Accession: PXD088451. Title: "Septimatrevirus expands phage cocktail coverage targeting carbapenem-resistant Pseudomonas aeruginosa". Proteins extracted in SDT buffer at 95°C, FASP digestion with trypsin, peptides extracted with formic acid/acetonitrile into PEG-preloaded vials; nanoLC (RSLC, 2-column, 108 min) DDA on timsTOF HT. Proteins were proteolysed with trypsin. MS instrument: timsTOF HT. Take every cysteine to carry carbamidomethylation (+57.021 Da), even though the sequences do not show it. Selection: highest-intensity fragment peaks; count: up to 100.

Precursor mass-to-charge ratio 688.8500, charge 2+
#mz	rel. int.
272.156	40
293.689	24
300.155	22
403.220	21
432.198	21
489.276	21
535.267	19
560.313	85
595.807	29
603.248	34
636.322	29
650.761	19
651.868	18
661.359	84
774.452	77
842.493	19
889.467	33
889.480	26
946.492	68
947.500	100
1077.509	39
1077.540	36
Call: DALMGDITASLNR, probability 0.99
Modified residues: none
Molecular formula: C56H97N17O21S
Calculated monoisotopic mass: 1375.6766 Da
Share of listed intensity explained: 60%
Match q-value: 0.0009
Measured neutral mass: 1375.685 Da
Order taken from the database: D1-A2, S10-R13
Labelled peaks:
y(5)	560.313
y(6)	661.359
y(7)	774.452
y(9)	946.492
a(3)	272.156
y(10)	1077.540
b(6)	603.248
y(11)^2	595.807
y(8)	889.480
b(3)	300.155
y(4)	489.276